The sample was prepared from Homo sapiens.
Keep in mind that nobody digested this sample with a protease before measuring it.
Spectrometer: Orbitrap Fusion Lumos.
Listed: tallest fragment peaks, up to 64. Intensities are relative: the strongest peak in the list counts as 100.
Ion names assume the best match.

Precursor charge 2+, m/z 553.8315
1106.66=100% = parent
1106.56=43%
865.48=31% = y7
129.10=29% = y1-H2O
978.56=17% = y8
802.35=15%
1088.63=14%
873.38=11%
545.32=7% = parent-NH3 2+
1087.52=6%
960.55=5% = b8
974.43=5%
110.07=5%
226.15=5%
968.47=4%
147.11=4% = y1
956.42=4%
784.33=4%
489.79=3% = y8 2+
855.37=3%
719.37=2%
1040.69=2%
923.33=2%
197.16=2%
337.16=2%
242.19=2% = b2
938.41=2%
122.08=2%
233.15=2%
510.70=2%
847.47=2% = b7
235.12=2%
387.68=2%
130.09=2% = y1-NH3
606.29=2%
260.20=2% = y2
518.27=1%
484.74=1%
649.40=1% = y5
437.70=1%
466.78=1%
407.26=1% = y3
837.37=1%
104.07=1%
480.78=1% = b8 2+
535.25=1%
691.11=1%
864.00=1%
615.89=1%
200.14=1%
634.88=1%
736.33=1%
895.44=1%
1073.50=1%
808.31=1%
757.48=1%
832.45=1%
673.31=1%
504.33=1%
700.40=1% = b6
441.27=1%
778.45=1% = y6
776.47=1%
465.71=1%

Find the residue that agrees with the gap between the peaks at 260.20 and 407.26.
The separation is 147.06, consistent with phenylalanine (F) at residue mass 147.07.

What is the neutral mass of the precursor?
1105.648 Da, the result of (m/z minus 1.00728) times 2.

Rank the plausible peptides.
* KISENKFLK	firm, 99%